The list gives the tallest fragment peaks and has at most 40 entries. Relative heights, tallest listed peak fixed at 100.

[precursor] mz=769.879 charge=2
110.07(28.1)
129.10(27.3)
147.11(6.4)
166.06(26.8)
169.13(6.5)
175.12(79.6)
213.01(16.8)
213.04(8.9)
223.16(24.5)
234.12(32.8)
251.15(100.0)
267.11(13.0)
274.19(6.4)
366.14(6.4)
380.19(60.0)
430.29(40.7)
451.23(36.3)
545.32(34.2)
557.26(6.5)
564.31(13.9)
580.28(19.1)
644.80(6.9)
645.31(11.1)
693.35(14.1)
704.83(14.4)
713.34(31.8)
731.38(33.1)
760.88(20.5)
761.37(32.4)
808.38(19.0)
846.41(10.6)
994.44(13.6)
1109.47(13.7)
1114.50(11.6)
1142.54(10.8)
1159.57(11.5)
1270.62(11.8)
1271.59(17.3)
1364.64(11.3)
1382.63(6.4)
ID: LHEALEDADDVRR, probability 99%
Modified residues: none; Elemental formula: C63H103N21O24; Cleavages seen: 10 of 12; Protein: Myosin motor domain-containing protein (DPMN_000729, A0A9D4MHX9); Observed mass: 1537.743 Da
Explained peaks: imm H 110.07, y1 175.12, a2 223.16, b2 251.15, internal-HE 267.11, b3 380.19, y3 430.29, b4 451.23, y4 545.32, b5 564.31, y10^2 580.28, y11^2 644.80, b6 693.35, y12-NH3^2 704.83, y12^2 713.34, y6 731.38, p-H2O^2 760.88, p-NH3^2 761.37, b7 808.38, y7 846.41, b9 994.44, b10 1109.47, y10-NH3 1142.54, y10 1159.57, y11-NH3 1271.59, b12 1364.64

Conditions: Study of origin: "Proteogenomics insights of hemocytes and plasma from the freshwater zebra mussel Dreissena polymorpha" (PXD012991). Sample species: Dreissena polymorpha. The proteins had been digested by trypsin. Recorded on Q Exactive.